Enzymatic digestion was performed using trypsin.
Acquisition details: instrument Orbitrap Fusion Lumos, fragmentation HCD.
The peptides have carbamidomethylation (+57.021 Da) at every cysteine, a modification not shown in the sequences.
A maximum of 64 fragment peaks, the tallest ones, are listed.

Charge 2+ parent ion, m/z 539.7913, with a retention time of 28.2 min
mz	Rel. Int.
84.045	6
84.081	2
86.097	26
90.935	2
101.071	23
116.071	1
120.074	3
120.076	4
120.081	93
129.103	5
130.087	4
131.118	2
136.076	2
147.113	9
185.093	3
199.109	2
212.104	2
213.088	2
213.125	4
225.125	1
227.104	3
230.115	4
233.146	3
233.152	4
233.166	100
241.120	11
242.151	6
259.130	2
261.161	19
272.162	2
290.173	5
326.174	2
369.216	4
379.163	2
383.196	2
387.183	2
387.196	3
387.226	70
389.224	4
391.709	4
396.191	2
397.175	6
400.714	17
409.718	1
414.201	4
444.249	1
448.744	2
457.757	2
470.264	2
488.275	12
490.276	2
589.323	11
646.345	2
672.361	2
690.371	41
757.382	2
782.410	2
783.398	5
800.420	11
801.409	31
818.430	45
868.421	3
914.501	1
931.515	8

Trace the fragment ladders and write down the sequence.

Precursor record: m/z 539.7913 | charge 2+ | neutral mass 1077.568 Da.

y-ion ladder, read starting at the C-terminus, from H2O plus a proton (19.018):
y1 147.113: +128.095 = K
y2 290.173: +143.060 = E(+14.02)
y3 387.226: +97.053 = P
y4 488.275: +101.049 = T
y5 589.323: +101.048 = T
y6 690.371: +101.048 = T
y7 818.430: +128.059 = Q
y8 931.515: +113.085 = L/I
From the final y ion to the full peptide (MH+): 147.06 = F

Reading from the N-terminal end, the b series starts at a proton (1.007):
b2 261.161: +260.154 = a mass that would fit F + L/I
b3 389.224: +128.063 = Q

For the matched peptide, FLQTTTPE(+14.02)K, the calculated mass is 1077.571 Da. The mass differences alone cannot distinguish L from I.

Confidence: 0.90
Assignments: immonium Q-NH3 (84.045); immonium K-NH3 (84.081); immonium L/I (86.097); immonium Q (101.071); immonium F (120.081); y1-H2O (129.103); y1-NH3 (130.087); y1 (147.113); internal-TP (199.109); internal-QT-H2O (212.104); internal-PE(+14.02)-CO (213.125); internal-QT (230.115); a2 (233.166); internal-PE(+14.02) (241.120); internal-LQ (242.151); b2 (261.161); y2-H2O (272.162); y2 (290.173); y3-H2O (369.216); y3 (387.226); b3 (389.224); y7-H2O++ (400.714); y7++ (409.718); internal-LQTT (444.249); y4-H2O (470.264); y4 (488.275); y5 (589.323); y6-H2O (672.361); y6 (690.371); y7-H2O (800.420); y7-NH3 (801.409); y7 (818.430); y8 (931.515)